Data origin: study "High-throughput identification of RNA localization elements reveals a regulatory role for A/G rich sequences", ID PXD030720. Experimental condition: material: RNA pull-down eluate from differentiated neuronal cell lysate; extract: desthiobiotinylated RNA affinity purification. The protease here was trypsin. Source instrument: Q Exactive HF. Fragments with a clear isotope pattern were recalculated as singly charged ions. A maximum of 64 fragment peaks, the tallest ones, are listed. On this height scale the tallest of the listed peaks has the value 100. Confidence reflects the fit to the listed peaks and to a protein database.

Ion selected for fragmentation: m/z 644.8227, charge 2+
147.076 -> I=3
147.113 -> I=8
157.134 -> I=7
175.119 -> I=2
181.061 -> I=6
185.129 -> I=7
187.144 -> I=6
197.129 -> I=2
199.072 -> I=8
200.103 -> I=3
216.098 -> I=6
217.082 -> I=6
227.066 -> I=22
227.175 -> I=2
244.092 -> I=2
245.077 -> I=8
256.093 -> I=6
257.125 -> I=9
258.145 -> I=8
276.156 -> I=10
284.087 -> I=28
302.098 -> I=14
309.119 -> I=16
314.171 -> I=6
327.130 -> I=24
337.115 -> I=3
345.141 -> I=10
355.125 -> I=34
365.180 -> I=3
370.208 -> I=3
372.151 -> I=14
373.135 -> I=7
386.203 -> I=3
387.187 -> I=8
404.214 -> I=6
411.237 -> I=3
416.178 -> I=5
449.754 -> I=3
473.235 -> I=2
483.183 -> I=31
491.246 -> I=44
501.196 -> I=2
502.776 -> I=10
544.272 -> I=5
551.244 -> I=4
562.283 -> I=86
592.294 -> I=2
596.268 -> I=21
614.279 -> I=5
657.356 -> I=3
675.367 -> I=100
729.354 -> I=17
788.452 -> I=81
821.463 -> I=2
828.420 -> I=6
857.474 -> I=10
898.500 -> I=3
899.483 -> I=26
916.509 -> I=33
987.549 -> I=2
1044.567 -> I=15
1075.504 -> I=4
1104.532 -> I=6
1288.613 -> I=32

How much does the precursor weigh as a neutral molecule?
(m/z − 1.00728) × 2 = 1287.631 Da.

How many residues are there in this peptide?
Residue count: 12.

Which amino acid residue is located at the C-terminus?
Lysine, written K.

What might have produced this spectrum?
{"EDGAQLLASQEK": "confident, 99%"}

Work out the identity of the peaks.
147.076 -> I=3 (?)
147.113 -> I=8 (y1)
157.134 -> I=7 (internal-LA-CO)
175.119 -> I=2 (?)
181.061 -> I=6 (?)
185.129 -> I=7 (internal-LA)
187.144 -> I=6 (?)
197.129 -> I=2 (?)
199.072 -> I=8 (?)
200.103 -> I=3 (internal-AQ)
216.098 -> I=6 (internal-SQ)
217.082 -> I=6 (a2)
227.066 -> I=22 (b2-H2O)
227.175 -> I=2 (internal-LL)
244.092 -> I=2 (internal-DGA)
245.077 -> I=8 (b2)
256.093 -> I=6 (?)
257.125 -> I=9 (internal-GAQ)
258.145 -> I=8 (y2-H2O)
276.156 -> I=10 (y2)
284.087 -> I=28 (b3-H2O)
302.098 -> I=14 (b3)
309.119 -> I=16 (?)
314.171 -> I=6 (?)
327.130 -> I=24 (?)
337.115 -> I=3 (?)
345.141 -> I=10 (a4)
355.125 -> I=34 (b4-H2O)
365.180 -> I=3 (?)
370.208 -> I=3 (internal-GAQL)
372.151 -> I=14 (internal-DGAQ)
373.135 -> I=7 (b4)
386.203 -> I=3 (y3-H2O)
387.187 -> I=8 (y3-NH3)
404.214 -> I=6 (y3)
411.237 -> I=3 (?)
416.178 -> I=5 (internal-ASQE)
449.754 -> I=3 (y8-H2O++)
473.235 -> I=2 (y4-H2O)
483.183 -> I=31 (b5-H2O)
491.246 -> I=44 (y4)
501.196 -> I=2 (b5)
502.776 -> I=10 (?)
544.272 -> I=5 (y5-H2O)
551.244 -> I=4 (?)
562.283 -> I=86 (y5)
592.294 -> I=2 (?)
596.268 -> I=21 (b6-H2O)
614.279 -> I=5 (b6)
657.356 -> I=3 (y6-H2O)
675.367 -> I=100 (y6)
729.354 -> I=17 (?)
788.452 -> I=81 (y7)
821.463 -> I=2 (?)
828.420 -> I=6 (?)
857.474 -> I=10 (?)
898.500 -> I=3 (y8-H2O)
899.483 -> I=26 (y8-NH3)
916.509 -> I=33 (y8)
987.549 -> I=2 (y9)
1044.567 -> I=15 (y10)
1075.504 -> I=4 (?)
1104.532 -> I=6 (?)
1288.613 -> I=32 (?)